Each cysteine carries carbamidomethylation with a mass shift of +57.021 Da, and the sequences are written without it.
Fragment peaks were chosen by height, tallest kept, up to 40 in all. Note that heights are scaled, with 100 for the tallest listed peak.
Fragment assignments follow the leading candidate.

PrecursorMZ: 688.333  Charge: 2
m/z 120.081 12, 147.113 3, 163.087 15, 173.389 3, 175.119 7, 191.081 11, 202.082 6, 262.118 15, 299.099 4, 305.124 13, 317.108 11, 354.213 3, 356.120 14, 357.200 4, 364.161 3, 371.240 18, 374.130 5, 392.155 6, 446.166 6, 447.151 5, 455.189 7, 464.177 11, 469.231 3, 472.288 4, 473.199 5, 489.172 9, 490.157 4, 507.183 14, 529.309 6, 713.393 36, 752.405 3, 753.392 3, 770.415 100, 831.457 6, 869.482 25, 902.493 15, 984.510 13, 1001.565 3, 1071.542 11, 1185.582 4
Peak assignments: y1 +R = 175.12, y3 +PV = 371.24, y4 +T = 472.29, y5 +G = 529.31, y7 +PS = 713.39, y7(2+) = 357.20, y8 +G = 770.42, y9 +V = 869.48, y10 +D = 984.51, y11 +S = 1071.54, y12 +N = 1185.58, b1 +[+43.0058]-F = 191.08, b2 +N = 305.12, b3 +S = 392.16, b4 +D = 507.18, y3-17 = 354.21, y8-18 = 752.41, y8-17 = 753.39, b4-18 = 489.17, b4-17 = 490.16, a1 = 163.09, a3 = 364.16, int(NS) = 202.08, int(NSD-18) = 299.10, int(NSD) = 317.11, Imm-F = 120.08
Possible identities:
1) [+43.0058]-FNSDVGPSGTPVR, probable, 90%
Molecular formula: C58H90N18O21; Monoisotopic mass: 1374.6528 Da; Intensity explained: 77%; Cleavages seen: 10 of 12; Observed mass: 1374.651 Da; Residues the ladder does not order: P7-S8, P11-V12

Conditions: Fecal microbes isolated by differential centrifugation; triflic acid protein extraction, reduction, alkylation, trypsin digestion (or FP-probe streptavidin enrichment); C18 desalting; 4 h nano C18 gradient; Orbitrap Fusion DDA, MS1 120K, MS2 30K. Sample details: organism: human gut microbiota; material: fecal microbes (stool). The proteins had been digested by trypsin. For these measurements the instrument was Orbitrap Fusion and fragmentation was done by HCD.